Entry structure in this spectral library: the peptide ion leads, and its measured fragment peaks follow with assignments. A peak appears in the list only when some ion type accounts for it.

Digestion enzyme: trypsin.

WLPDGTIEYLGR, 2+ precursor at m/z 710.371
272.177	249	a2
383.193	97	LPDG internal
508.292	133	y4
560.791	648	y10++
637.344	336	y5
750.414	230	y6
851.461	90	y7
908.490	651	y8
1023.518	212	y9
1120.575	999	y10
Chance of being right: 98%